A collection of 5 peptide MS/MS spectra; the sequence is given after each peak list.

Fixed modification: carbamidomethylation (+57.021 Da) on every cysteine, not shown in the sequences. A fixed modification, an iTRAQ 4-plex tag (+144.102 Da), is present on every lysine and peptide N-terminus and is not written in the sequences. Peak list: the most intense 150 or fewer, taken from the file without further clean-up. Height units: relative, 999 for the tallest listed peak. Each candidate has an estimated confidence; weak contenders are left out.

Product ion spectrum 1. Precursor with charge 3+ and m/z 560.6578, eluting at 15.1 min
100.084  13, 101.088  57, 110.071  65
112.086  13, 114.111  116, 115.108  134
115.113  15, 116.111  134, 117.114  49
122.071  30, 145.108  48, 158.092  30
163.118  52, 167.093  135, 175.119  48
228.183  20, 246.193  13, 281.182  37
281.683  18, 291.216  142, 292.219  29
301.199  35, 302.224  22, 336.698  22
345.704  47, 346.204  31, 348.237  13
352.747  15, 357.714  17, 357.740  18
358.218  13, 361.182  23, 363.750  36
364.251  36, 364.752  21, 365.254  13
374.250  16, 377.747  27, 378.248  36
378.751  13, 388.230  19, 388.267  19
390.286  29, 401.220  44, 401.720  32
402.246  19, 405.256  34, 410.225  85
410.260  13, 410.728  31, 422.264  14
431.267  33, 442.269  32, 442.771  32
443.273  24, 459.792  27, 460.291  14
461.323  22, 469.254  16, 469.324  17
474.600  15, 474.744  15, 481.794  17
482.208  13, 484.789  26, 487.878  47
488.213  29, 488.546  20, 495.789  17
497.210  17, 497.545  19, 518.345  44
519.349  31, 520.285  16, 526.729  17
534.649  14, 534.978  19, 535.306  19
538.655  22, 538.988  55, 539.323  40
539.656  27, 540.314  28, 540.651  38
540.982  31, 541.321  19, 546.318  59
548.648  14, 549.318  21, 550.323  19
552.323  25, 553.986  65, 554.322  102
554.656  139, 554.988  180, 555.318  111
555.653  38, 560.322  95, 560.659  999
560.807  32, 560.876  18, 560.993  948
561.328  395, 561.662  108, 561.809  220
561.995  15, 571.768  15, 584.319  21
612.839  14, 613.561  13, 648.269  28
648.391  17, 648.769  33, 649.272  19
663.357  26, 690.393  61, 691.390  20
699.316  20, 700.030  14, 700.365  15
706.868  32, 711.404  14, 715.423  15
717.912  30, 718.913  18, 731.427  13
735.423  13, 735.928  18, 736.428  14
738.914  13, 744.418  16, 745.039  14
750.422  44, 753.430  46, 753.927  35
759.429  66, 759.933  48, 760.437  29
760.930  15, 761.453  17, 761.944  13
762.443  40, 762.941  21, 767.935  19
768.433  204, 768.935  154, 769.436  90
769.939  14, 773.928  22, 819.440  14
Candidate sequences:
- TKLTEEEKNR (0.99)
Modified residues: only the fixed ones | Molecular formula: C63[13C]9H126N19[15N]3O23 | Precursor error: -3.8 ppm | Observed mass: 1678.952 Da | Order taken from the database: K2-T4, K8-N9
Peak labels: imm. R-NH3 (112.086); tag reporter (114.111); tag reporter (115.108); tag reporter (115.113); tag reporter (116.111); tag reporter (117.114); whole tag (145.108); y1-NH3 (158.092); y1 (175.119); y3++ (281.182); y3++ isotope (281.683); y4-H2O++ (336.698); y4++ (345.704); y4++ isotope (346.204); b4-H2O++ (357.740); y5-H2O++ (401.220); y5-H2O++ isotope (401.720); y5++ (410.225); y5++ isotope (410.728); b5-H2O++ (422.264); b5++ (431.267); y6++ (474.744); b6++ (495.789); parent-H2O+++ (554.656); parent-NH3+++ (554.988); parent-NH3+++ isotope (555.318); parent-NH3+++ 2nd isotope (555.653); parent+++ (560.659); parent+++ isotope (560.993); parent+++ 2nd isotope (561.328); parent+++ 3rd isotope (561.662); y4 (690.393); y4 isotope (691.390); y9++ (717.912); b9-H2O++ (744.418); b9++ (753.430); b9++ isotope (753.927); y5 (819.440)

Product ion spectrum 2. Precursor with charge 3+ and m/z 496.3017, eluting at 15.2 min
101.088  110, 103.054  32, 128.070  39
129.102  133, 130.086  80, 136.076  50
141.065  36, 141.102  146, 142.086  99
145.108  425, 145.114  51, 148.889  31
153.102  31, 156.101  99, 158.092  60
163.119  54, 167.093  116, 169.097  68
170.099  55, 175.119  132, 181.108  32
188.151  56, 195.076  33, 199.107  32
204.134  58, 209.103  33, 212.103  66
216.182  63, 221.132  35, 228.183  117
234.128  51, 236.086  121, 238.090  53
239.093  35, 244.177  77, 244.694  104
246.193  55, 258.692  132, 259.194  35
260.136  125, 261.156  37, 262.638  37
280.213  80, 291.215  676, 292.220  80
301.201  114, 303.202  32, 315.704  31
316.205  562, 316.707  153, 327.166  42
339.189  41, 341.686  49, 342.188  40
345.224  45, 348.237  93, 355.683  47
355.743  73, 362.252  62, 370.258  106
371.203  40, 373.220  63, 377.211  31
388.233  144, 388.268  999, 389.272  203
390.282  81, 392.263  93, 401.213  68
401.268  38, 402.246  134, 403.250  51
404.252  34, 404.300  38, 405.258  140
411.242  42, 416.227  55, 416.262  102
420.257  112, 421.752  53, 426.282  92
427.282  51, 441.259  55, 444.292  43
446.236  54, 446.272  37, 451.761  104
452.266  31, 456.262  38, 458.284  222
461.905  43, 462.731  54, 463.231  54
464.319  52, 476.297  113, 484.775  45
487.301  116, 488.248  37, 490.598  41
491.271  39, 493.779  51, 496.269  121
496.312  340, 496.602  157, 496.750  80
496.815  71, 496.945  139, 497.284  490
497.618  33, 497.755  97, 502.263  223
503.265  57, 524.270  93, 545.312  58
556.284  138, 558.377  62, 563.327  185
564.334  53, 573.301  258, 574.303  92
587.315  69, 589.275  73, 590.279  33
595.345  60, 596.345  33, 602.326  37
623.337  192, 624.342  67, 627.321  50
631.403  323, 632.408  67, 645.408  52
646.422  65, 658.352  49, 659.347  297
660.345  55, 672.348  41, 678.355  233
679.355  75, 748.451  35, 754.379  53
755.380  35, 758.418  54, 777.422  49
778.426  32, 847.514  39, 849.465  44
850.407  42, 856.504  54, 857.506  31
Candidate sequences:
- VKDPNSGLPK (0.99)
Modified residues: only the fixed ones | Molecular formula: C58[13C]9H115N16[15N]3O18 | Precursor error: -3.2 ppm | Observed mass: 1485.883 Da | Order taken from the database: P4-N5
Peak labels: whole tag (145.108); a1 (216.182); b1 (244.177); b2++ (258.692); b2++ isotope (259.194); y1 (291.215); y1 isotope (292.220); b3++ (316.205); b3++ isotope (316.707); y2-H2O (370.258); y2 (388.268); y2 isotope (389.272); b5++ (421.752); b6-H2O++ (456.262); b7-H2O++ (484.775); b7++ (493.779); y4 (558.377); b3 (631.403); b3 isotope (632.408); y5 (645.408); y7 (856.504); y7 isotope (857.506)

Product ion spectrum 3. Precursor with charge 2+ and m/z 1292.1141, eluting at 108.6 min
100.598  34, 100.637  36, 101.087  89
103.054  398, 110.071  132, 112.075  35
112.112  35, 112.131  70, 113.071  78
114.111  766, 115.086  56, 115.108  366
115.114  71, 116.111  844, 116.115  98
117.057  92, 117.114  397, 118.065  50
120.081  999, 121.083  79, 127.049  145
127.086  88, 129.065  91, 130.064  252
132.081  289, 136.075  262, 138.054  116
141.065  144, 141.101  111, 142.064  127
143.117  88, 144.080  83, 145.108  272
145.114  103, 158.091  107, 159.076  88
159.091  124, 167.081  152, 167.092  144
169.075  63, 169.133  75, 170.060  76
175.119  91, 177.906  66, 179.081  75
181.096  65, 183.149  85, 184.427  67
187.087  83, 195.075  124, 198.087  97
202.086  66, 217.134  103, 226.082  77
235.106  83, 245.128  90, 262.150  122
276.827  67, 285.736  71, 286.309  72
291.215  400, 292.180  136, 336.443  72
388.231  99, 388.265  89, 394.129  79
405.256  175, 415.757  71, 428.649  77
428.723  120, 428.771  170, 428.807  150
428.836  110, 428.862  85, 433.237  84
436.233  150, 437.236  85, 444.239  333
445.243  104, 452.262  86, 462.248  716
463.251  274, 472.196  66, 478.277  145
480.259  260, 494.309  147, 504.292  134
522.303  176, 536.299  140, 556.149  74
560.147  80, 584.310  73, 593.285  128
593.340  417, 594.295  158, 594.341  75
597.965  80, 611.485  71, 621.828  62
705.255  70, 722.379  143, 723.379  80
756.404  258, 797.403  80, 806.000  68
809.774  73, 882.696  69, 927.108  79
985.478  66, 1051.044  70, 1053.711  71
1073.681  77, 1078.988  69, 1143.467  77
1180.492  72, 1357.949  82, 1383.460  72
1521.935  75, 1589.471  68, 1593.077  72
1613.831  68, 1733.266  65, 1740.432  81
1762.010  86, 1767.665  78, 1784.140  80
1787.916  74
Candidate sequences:
- FSTMPFLFCNINNVCNFASR (0.90)
Modified residues: only the fixed ones | Molecular formula: C112[13C]3H171N30[15N]O31S3 | Precursor error: +5.7 ppm | Observed mass: 2582.214 Da | Order taken from the database: S2-T3, M4-C15, N16-A18
Peak labels: tag reporter (114.111); tag reporter (115.108); tag reporter (115.114); tag reporter (116.111); tag reporter (116.115); tag reporter (117.114); imm. F (120.081); imm. F isotope (121.083); whole tag (145.108); y1-NH3 (158.091); y1 (175.119); y2-NH3 (245.128); y2 (262.150); b1 (292.180); a3 (452.262); b3-H2O (462.248); b3-H2O isotope (463.251); b3 (480.259); b4-H2O (593.285); y5 (594.295)

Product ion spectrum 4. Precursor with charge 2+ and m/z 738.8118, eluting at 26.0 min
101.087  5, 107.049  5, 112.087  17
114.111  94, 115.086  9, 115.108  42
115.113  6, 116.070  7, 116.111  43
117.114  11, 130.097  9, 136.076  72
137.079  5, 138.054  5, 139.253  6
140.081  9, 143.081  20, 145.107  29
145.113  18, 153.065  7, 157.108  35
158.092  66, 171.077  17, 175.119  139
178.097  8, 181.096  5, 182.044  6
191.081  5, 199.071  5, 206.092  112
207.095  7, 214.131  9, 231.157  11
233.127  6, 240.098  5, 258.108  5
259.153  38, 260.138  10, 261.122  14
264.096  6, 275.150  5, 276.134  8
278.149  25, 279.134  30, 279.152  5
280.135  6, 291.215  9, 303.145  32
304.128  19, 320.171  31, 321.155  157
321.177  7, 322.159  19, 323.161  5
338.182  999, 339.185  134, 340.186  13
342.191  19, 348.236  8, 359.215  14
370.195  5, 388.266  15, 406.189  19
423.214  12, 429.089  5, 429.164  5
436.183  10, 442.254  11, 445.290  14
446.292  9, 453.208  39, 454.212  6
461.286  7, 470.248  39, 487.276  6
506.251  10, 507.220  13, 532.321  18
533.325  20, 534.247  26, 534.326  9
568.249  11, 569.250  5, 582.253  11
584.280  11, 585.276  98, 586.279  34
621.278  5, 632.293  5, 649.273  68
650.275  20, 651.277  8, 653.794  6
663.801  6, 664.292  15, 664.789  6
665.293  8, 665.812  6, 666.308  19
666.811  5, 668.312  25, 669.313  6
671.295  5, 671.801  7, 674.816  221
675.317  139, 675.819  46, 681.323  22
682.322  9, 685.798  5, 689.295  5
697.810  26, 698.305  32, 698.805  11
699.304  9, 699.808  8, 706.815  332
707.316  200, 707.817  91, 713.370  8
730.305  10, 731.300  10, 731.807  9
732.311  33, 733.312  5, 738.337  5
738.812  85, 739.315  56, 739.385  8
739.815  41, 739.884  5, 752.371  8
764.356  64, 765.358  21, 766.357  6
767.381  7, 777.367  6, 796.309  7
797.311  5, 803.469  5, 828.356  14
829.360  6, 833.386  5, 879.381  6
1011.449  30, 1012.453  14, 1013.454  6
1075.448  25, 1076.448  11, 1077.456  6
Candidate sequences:
- NM[+15.9949]QDM[+15.9949]VEDYR (0.99)
Modified residues: oxidation on M2 and oxidation on M5 | Molecular formula: C56[13C]3H93N16[15N]O23S2 | Precursor error: -3.5 ppm | Observed mass: 1475.609 Da | Order taken from the database: none
Peak labels: imm. R-NH3 (112.087); tag reporter (114.111); tag reporter (115.108); tag reporter (115.113); tag reporter (116.111); tag reporter (117.114); imm. Y (136.076); imm. Y isotope (137.079); y1-H2O (157.108); y1-NH3 (158.092); y1 (175.119); a1 (231.157); b1 (259.153); y2-H2O (320.171); y2-NH3 (321.155); y2-H2O isotope (321.177); y2-NH3 isotope (322.159); y2-NH3 2nd isotope (323.161); y2 (338.182); y2 isotope (339.185); y2 2nd isotope (340.186); b2-CH4SO (342.191); b2 (406.189); y3-NH3 (436.183); y3 (453.208); y3 isotope (454.212); b3-CH4SO (470.248); a3 (506.251); b3 (534.247); y4 (582.253); b4-CH4SO (585.276); b4-CH4SO isotope (586.279); a4 (621.278); b4 (649.273); b4 isotope (650.275); b4 2nd isotope (651.277); y5-NH3 (664.292); y5-NH3 isotope (665.293); y5 (681.323); y5 isotope (682.322); parent-CH4SO++ (706.815); parent-CH4SO++ isotope (707.316); parent-CH4SO++ 2nd isotope (707.817); parent-NH3++ (730.305); b5-CH4SO (732.311); b5-CH4SO isotope (733.312); parent++ (738.812); parent++ isotope (739.315); parent++ 2nd isotope (739.815); y6-CH4SO (764.356); y6-CH4SO isotope (765.358); y6-CH4SO 2nd isotope (766.357); b5 (796.309); b5 isotope (797.311); y6 (828.356); y6 isotope (829.360); y7-CH4SO (879.381); b8-CH4SO (1075.448); b8-CH4SO isotope (1076.448); b8-CH4SO 2nd isotope (1077.456)

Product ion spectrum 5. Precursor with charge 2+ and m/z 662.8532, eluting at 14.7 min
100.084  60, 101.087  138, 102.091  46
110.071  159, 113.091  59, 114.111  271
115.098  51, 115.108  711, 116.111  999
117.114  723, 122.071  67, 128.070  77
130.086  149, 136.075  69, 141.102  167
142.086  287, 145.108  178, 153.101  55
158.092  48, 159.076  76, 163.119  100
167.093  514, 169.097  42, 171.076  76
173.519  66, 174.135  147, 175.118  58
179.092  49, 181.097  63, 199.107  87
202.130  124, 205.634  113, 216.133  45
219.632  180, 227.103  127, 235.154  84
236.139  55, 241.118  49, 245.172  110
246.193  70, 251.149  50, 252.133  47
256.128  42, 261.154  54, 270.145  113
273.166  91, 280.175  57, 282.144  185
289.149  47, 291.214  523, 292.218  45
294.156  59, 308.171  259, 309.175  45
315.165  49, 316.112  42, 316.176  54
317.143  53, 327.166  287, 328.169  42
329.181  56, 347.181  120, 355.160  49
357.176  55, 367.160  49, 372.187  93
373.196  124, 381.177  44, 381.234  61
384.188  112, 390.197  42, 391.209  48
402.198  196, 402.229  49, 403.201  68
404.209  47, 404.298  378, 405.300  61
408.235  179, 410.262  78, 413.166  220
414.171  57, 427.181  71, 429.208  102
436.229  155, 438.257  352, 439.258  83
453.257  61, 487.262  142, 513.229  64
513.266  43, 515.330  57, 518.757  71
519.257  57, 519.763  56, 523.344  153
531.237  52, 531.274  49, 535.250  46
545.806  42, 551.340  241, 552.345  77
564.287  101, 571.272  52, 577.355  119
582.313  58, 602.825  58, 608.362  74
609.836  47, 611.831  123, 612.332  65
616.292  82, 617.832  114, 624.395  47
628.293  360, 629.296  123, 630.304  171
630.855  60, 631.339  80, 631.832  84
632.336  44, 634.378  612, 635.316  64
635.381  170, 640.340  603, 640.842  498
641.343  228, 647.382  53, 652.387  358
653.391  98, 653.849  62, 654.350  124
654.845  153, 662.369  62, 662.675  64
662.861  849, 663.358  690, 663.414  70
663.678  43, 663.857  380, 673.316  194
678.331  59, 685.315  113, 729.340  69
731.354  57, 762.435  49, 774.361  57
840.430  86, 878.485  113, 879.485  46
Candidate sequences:
- GAYQNNEIK (0.90)
Modified residues: only the fixed ones | Molecular formula: C52[13C]6H93N15[15N]2O18 | Precursor error: -8.1 ppm | Observed mass: 1323.692 Da | Order taken from the database: N6-E7
Peak labels: tag reporter (114.111); tag reporter (115.108); tag reporter (116.111); tag reporter (117.114); imm. Y (136.075); whole tag (145.108); a1 (174.135); b1 (202.130); a2 (245.172); b2 (273.166); y1 (291.214); y1 isotope (292.218); y2 (404.298); y2 isotope (405.300); a3 (408.235); b3 (436.229); y3-H2O (515.330); b4 (564.287); y4 (647.382); parent-H2O++ (653.849); parent-NH3++ (654.350); parent++ (662.861); parent++ isotope (663.358); parent++ 2nd isotope (663.857); b5 (678.331); b6-H2O (774.361)

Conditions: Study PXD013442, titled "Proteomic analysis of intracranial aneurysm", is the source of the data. Biological source: Homo sapiens. The study examines the proteomic basis of intracranial aneurysm formation, rupture and subsequent cerebral vasospasm. Pooled brain vessel tissue and serum from three patient subgroups with intracranial aneurysm and a control group without cerebrovascular disorder were compared by iTRAQ labelling, with each run holding all four groups. The sample: material: brain vessel tissue; groups in itraq mix: control and three intracranial aneurysm subgroups (pooled). Proteolysis was carried out with trypsin. The peptide ions were fragmented by HCD; the mass spectrometer was LTQ Orbitrap.